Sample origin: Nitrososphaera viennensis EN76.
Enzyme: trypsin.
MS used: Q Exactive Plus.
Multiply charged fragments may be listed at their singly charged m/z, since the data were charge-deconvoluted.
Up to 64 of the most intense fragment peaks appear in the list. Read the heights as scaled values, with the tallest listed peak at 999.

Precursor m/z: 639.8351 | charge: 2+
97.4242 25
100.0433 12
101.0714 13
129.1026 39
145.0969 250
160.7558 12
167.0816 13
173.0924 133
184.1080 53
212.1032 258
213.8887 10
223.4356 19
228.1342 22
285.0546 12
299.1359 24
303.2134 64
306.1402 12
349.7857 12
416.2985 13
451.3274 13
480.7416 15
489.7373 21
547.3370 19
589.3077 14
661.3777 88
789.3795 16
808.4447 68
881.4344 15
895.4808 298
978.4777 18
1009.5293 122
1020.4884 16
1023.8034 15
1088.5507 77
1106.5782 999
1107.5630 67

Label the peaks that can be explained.
303.2134 (y_2 +RK); 416.2985 (y_3 +L); 547.3370 (y_4 +M); 661.3777 (y_5 +N); 808.4447 (y_6 +F); 895.4808 (y_7 +S); 1009.5293 (y_8 +N); 1106.5782 (y_9 +P); 589.3077 (y_10²⁺ +A); 173.0924 (b_2 +TA); 129.1026 (y_1-H2O); 1088.5507 (y_9-H2O); 145.0969 (a_2); 184.1080 (internal-PN-CO); 212.1032 (internal-PN); 299.1359 (internal-PNS)

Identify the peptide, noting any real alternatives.
TAPNSFNMLRK, 99%

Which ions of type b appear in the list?
b2.

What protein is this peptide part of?
NAD-dependent alcohol dehydrogenase (adh2, A0A060HK42), residues 259 to 269.

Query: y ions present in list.
y2, y3, y4, y5, y6, y7, y8, y9 and y10.